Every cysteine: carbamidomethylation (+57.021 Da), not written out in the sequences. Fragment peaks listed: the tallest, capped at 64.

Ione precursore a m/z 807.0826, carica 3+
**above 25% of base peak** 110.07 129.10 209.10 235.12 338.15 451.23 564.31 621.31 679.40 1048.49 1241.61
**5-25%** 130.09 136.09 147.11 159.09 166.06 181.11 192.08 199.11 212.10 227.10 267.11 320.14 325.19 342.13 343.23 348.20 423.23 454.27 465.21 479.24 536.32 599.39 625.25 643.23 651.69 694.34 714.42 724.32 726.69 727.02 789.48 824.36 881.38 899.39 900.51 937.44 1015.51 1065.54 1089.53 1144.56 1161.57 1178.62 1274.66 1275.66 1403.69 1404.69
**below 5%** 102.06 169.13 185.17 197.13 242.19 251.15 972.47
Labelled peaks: 147.11 is y1, 343.23 is y3, 599.39 is y5, 714.42 is y6, 1015.51 is y8, 1144.56 is y9, 1241.61 is y10, 621.31 is y10^2, 972.47 is y16^2, 1089.53 is y18^2, 726.69 is y18^3, 242.19 is b2, 1065.54 is b9, 1178.62 is b10, 1275.66 is b11, 1404.69 is b12, 129.10 is y1-18, 130.09 is y1-17, 454.27 is y4-17, 694.34 is b12-17^2, 325.19 is int QPV, 342.13 is int PED, 348.20 is int PHL, 479.24 is int PHLM, 643.23 is int PEDWD, 102.06 is imm E, 110.07 is imm H, 159.09 is imm W, 727.02 is y18^3 M+1
Match: IKPHLMSQ(+0.98)ELPEDWDKQPVK (confidence 90%)
Modifications: deamidation on Q8
Share of listed intensity explained: 38%
Backbone bonds with an ion: 10 of 19
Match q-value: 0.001
Protein match: Protein disulfide-isomerase (P4HB, P07237)
Organism: Homo sapiens
Precursor neutral mass: 2418.226 Da
Stretches of unproven order: I1-K2, P3-H4, L5-E9, D13-W14, K16-Q17, P18-V19

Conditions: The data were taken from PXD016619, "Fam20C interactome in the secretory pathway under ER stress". The sample was obtained from Homo sapiens. Recorded for this sample: strain: HepG2; material: cells; genotype: FLAG-tagged Fam20C overexpression; extract: anti-FLAG immunoprecipitation, in-gel digest. Proteins were subjected to digestion with trypsin. Fragmentation by HCD; spectra measured on Q Exactive.